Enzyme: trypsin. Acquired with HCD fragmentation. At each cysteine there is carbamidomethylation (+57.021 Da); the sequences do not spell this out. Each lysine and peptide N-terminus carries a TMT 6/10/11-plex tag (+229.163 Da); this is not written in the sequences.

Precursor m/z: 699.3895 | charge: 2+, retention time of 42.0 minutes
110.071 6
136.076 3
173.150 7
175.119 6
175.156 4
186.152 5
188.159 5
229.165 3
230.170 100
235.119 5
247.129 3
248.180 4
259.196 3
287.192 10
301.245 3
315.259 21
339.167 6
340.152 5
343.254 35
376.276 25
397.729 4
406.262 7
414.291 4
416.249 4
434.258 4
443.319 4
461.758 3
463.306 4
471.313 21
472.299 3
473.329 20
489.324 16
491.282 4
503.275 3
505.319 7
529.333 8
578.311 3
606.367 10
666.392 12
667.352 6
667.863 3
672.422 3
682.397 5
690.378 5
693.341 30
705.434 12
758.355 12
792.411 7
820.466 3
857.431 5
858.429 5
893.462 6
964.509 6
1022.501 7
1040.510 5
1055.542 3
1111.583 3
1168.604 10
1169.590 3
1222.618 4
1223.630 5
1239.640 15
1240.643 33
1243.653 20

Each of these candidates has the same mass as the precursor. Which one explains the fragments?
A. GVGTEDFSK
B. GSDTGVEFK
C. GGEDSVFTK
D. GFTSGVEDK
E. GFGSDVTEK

Answer: E, GFGSDVTEK.

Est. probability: 99%
Fragment ions: whole tag = 230.17 | a1 = 259.20 | b1 = 287.19 | y1 = 376.28 | a2 = 406.26 | b2-H2O = 416.25 | b2 = 434.26 | b3 = 491.28 | y2 = 505.32 | b4 = 578.31 | y3 = 606.37 | precursor-H2O^2 = 690.38 | b5 = 693.34 | y4 = 705.43 | b6 = 792.41 | y5 = 820.47 | b7 = 893.46 | y7 = 964.51 | b8 = 1022.50 | y8 = 1111.58